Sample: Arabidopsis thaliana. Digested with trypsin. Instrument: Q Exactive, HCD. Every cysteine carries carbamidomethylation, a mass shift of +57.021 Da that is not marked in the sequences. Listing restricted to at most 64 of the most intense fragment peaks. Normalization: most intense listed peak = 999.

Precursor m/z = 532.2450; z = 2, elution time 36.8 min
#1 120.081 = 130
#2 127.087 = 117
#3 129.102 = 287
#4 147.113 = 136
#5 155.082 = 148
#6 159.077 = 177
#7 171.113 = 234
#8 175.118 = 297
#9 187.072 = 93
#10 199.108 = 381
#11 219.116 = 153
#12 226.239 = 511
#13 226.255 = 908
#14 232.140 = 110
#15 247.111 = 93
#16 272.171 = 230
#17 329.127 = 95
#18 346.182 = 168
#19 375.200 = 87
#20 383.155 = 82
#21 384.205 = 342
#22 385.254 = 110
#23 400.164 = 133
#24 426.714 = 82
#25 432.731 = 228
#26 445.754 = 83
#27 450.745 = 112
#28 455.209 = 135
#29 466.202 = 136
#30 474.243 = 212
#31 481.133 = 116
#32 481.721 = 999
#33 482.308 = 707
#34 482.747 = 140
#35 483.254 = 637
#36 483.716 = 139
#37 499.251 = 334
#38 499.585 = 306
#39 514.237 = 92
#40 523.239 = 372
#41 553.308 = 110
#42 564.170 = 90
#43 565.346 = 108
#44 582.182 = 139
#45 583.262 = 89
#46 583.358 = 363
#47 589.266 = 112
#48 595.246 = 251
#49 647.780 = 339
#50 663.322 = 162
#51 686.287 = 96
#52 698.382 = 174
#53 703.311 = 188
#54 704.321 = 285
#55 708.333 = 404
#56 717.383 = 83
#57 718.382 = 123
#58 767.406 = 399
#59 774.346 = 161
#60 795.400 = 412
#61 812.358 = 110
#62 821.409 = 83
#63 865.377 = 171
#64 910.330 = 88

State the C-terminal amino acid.
Arginine, R.

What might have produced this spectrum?
TPS[+79.9663]DTPPLR - very strong, 98%

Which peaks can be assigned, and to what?
a2 (171.113) | y1 (175.118) | b2 (199.108) | b4-98 (383.155) | y7-98^2 (384.205) | y3 (385.254) | y8-98^2 (432.731) | b4 (481.133) | y8^2 (481.721) | y4 (482.308) | p-98^2 (483.254) | p-18^2 (523.239) | b5-18 (564.170) | y5-18 (565.346) | b5 (582.182) | y5 (583.358) | y6 (698.382) | y7-98 (767.406) | y7 (865.377)